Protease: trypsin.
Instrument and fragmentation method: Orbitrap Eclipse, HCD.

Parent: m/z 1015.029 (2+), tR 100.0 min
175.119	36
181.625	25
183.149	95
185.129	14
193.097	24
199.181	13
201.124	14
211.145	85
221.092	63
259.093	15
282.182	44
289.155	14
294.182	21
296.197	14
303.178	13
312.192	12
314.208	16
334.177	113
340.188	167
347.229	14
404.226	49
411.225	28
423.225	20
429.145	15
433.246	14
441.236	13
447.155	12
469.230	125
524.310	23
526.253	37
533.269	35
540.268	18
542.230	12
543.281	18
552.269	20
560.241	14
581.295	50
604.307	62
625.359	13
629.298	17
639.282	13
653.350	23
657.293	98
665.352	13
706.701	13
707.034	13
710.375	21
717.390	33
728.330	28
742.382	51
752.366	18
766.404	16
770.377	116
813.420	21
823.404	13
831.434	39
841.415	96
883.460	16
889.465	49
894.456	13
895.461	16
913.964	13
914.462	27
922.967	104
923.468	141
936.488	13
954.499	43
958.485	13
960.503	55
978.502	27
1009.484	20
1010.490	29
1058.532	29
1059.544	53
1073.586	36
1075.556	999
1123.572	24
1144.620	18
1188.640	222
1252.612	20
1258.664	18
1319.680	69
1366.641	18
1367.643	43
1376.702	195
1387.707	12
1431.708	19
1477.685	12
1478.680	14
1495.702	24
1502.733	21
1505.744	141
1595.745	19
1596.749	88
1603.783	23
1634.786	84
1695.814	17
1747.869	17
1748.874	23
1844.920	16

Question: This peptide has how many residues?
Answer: Length: 18 residues.

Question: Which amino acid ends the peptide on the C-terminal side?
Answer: Arginine, written R.

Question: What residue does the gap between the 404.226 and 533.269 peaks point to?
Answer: Here the gap is 129.043, a match for glutamate (E) with its residue mass of 129.043.

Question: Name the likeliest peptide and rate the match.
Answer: IAPLEEGMLPFNLAETQR, very strong, 99%

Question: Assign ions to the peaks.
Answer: y9 at 1075.556, y10 at 1188.640, y12 at 1376.702, internal PLE at 340.188, y16(2+) M+1 at 923.468, y13 at 1505.744, internal PLEE at 469.230, y16(2+) at 922.967, internal PLEEGM at 657.293, b8 at 841.415, internal PL-CO at 183.149, internal PL at 211.145, y14 at 1634.786, y11 at 1319.680, y5 at 604.307, y3 at 404.226, b3 at 282.182, b9 at 954.499, y7 at 831.434, internal PLEEG at 526.253, y1 at 175.119, y4 at 533.269, y6 at 717.390, y9-NH3 at 1058.532, internal APLE at 411.225, y16-H2O(2+) M+1 at 914.462, y8 at 978.502, b5 at 524.310, y15 M+1 at 1748.874, b6 at 653.350, y7-H2O at 813.420, b7 at 710.375, y15 at 1747.869, y16 at 1844.920, internal EE at 259.093, b2 at 185.129, y2 at 303.178, b8-H2O at 823.404, b9-H2O at 936.488, y16-H2O(2+) at 913.964, y17(2+) at 958.485, a6 at 625.359, internal EEGM at 447.155
Likely interfering peptide: GYLVTQDELDQTLEEFK (2+, m/z 1014.50): b2 at 221.092, y2 at 294.182, b3 at 334.177, y3 at 423.225, b4 at 433.246, y4 at 552.269, y5 at 665.352, y6 at 766.404, y7 at 894.456, y8 at 1009.484, y11 at 1366.641, y13 at 1595.745